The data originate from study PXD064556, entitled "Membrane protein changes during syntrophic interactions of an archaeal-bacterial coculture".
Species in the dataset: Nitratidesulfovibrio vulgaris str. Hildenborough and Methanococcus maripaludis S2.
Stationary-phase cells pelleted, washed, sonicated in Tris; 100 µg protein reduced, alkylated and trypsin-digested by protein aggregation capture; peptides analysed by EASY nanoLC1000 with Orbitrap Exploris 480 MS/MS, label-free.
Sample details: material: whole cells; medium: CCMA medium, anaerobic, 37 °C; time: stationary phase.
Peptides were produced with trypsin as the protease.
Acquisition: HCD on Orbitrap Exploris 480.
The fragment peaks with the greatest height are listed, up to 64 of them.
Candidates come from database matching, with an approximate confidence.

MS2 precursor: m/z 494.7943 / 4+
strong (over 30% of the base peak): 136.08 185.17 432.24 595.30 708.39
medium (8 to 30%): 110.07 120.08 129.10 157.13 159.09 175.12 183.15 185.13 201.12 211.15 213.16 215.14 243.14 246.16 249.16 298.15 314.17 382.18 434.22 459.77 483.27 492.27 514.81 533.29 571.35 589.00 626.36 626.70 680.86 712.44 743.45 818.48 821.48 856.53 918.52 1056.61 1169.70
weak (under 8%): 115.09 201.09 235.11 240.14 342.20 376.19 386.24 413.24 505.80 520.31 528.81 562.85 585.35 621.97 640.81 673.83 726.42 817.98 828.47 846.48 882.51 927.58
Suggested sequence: VIEAIKEKFPLLYWAR
Conf.: 99%
Not ruled out: none found
Chemical formula: C97H150N22O22; Error: +9.4 ppm; Explained intensity: 70%; Backbone bonds with an ion: 12 of 15; Precursor neutral mass: 1975.148 Da; Stretches of unproven order: I5-K8
Fragment ions: 595.30 = y4, 432.24 = y3, 185.17 = a2, 136.08 = immonium Y, 708.39 = y5, 213.16 = b2, 157.13 = int. AI-CO, 246.16 = y2, 120.08 = immonium F, 175.12 = y1, 183.15 = int. PL-CO, 159.09 = immonium W, 918.52 = y7, 215.14 = int. IE-CO, 243.14 = int. IE, 626.70 = y15^3 13C, 298.15 = y4^2, 459.77 = y7^2, 533.29 = y8^2, 211.15 = int. PL, 818.48 = y13^2 13C, 185.13 = int. AI, 314.17 = int. IEA, 821.48 = y6, 626.36 = y15^3, 413.24 = b4, 817.98 = y13^2, 342.20 = b3, 201.09 = int. EA, 882.51 = y14^2